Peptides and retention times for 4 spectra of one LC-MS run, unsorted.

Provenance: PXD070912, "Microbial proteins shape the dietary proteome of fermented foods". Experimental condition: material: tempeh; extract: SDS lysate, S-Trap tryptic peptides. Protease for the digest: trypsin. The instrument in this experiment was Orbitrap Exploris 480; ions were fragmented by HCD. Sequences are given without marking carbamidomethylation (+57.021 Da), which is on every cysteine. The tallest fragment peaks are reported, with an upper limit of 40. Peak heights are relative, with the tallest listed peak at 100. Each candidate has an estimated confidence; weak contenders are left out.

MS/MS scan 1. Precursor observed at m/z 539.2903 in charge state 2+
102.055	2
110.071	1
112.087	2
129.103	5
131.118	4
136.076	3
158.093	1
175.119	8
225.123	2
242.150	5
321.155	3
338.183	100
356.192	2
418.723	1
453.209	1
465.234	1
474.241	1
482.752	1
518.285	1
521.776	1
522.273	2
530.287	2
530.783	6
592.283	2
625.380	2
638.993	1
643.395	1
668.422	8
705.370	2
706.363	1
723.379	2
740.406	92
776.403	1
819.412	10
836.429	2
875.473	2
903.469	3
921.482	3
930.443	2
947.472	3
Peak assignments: y(1) +R = 175.119 | y(2) +Y = 338.183 | y(3) +D = 453.209 | y(6)++ +NLR = 418.723 | y(7)++ +Q = 482.752 | b(2) +LQ = 242.150 | b(3) +N = 356.192 | b(5) +LR = 625.380 | b(6) +D = 740.406 | b(7) +Y = 903.469 | y(1)-NH3 = 158.093 | y(2)-NH3 = 321.155 | y(4)-NH3 = 592.283 | y(5)-NH3 = 705.370 | y(6)-NH3 = 819.412 | y(7)-NH3 = 947.472 | y(7)-NH3++ = 474.241 | b(2)-NH3 = 225.123 | b(6)-NH3 = 723.379 | a(7) = 875.473 | prec-H2O++ = 530.287 | prec-NH3++ = 530.783 | imm. R-NH3 = 112.087 | imm. Y = 136.076
Assignment: LQNLRDYR
Match confidence: 99%
Not ruled out: none
Elution time: 42.3 minutes

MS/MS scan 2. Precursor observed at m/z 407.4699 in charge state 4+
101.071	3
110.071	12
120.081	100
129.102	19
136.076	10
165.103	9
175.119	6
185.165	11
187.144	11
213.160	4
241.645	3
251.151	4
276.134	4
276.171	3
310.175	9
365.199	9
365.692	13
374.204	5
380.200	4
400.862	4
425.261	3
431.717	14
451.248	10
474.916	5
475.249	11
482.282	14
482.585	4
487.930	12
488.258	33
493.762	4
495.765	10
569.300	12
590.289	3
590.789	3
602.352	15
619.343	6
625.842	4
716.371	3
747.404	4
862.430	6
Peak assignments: y(1) +R = 175.119 | y(3) +HL = 425.261 | y(4) +G = 482.282 | y(4)++ = 241.645 | y(5) +H = 619.343 | y(5)++ = 310.175 | y(6) +Q = 747.404 | y(6)++ = 374.204 | y(7) +N[+0.9840] = 862.430 | y(7)++ = 431.717 | y(8)++ +K = 495.765 | y(9)++ +F = 569.300 | y(10)++ +L = 625.842 | y(11)+++ +T = 451.248 | b(2) +FQ = 276.134 | y(6)-NH3++ = 365.692 | internal-HL = 251.151 | internal-FK = 276.171 | imm. Q = 101.071 | imm. H = 110.071 | imm. F = 120.081
Assignment: FQTLFKN[+0.9840]QHGHLR
Match confidence: 98%
Not ruled out: none
Elution time: 44.2 minutes

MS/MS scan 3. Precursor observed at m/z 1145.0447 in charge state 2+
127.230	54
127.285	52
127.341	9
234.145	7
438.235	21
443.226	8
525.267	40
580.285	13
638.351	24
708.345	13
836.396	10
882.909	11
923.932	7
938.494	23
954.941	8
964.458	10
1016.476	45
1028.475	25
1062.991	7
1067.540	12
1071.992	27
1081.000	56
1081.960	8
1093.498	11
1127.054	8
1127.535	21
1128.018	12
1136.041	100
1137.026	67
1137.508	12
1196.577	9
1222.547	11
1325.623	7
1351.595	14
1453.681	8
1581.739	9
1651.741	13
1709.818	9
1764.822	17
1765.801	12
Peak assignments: y(2) +SK = 234.145 | y(4) +GF = 438.235 | y(5) +S = 525.267 | y(6) +L = 638.351 | y(10) = 938.494 | y(11) +E = 1067.540 | y(12) +E = 1196.577 | y(13) +E = 1325.623 | y(14) +Q = 1453.681 | y(15) +Q = 1581.739 | y(16) +Q = 1709.818 | y(17)++ +H = 923.932 | y(19)++ +GQ = 1016.476 | y(20)++ +Q[+0.9840] = 1081.000 | b(4) = 443.226 | b(5) +H = 580.285 | b(6) +Q = 708.345 | b(7) +Q = 836.396 | b(8) +Q = 964.458 | b(9) +E = 1093.498 | b(10) +E = 1222.547 | b(11) +E = 1351.595 | b(15) = 1651.741 | b(16) +L = 1764.822 | b(16)++ = 882.909 | b(18)++ +SG = 954.941 | b(19)++ +F = 1028.475 | b(20)++ +S = 1071.992 | b(20)-H2O++ = 1062.991 | prec-H2O++ = 1136.041
Assignment: KQ[+0.9840]GQHQQQEEEGGSVLSGFSK
Match confidence: 95%
Not ruled out: none
Elution time: 46.5 minutes

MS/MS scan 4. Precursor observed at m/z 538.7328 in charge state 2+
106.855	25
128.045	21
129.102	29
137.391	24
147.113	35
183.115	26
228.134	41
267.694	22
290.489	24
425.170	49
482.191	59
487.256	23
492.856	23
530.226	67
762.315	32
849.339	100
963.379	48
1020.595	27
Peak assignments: y(1) +K = 147.113 | y(6) = 762.315 | y(7) +S = 849.339 | y(7)++ = 425.170 | y(8) +N = 963.379 | y(8)++ = 482.191 | b(2) +LN = 228.134 | y(1)-H2O = 129.102 | prec-NH3++ = 530.226
Assignment: LNSCHSACK
Match confidence: 99%
Not ruled out: none
Elution time: 28.0 minutes